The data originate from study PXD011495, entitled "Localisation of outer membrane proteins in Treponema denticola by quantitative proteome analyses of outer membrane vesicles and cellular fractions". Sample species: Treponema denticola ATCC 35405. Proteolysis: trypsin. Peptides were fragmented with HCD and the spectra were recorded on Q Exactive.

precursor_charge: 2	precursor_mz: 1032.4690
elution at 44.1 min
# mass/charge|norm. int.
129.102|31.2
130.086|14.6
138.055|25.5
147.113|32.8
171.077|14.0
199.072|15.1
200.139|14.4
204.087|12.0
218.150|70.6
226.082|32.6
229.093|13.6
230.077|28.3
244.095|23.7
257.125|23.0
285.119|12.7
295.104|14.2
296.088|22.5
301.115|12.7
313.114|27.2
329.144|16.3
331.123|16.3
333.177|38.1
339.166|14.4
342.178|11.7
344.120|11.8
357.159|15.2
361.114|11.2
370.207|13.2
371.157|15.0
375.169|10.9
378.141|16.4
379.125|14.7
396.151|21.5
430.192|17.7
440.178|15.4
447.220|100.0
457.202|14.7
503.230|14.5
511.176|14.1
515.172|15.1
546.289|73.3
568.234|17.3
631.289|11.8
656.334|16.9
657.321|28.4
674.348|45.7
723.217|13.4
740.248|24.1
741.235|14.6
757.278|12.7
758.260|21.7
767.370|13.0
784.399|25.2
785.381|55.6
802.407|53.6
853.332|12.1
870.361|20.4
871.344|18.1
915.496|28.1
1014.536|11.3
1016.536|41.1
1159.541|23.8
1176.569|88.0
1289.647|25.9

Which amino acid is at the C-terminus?
Lysine, written K.

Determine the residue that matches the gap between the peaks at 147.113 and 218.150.
With a residue mass of 71.037, alanine (A) matches the gap of 71.037.

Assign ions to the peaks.
129.102 (y1-H2O) | 130.086 (y1-NH3) | 147.113 (y1) | 200.139 (y2-H2O) | 218.150 (y2) | 226.082 (b2-H2O) | 229.093 (int. NN) | 230.077 (int. DN) | 244.095 (b2) | 257.125 (int. QQ) | 301.115 (int. NDA) | 313.114 (b3-H2O) | 329.144 (int. VND) | 331.123 (b3) | 333.177 (y3) | 342.178 (int. NNI) | 344.120 (int. DNN) | 357.159 (int. IC(+57.02)T-H2O) | 370.207 (int. IQQ) | 375.169 (int. IC(+57.02)T) | 430.192 (y4-NH3) | 447.220 (y4) | 457.202 (int. DNNI) | 503.230 (int. C(+57.02)TIQ) | 546.289 (y5) | 656.334 (y6-H2O) | 657.321 (y6-NH3) | 674.348 (y6) | 757.278 (b7-H2O) | 758.260 (b7-NH3) | 784.399 (y7-H2O) | 785.381 (y7-NH3) | 802.407 (y7) | 870.361 (b8-H2O) | 871.344 (b8-NH3) | 915.496 (y8) | 1016.536 (y9) | 1159.541 (y10-NH3) | 1176.569 (y10) | 1289.647 (y11)

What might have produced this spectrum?
ENSTDNNIC(+57.02)TIQQVNDAK
Estimated confidence: near certain, 99%

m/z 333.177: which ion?
m/z 333.177: y3, the last 3 residues (DAK), charge 1+.

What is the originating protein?
Surface antigen, putative (TDE_0206, Q73R85), residues 584 to 601.

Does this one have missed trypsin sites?
No missed cleavages.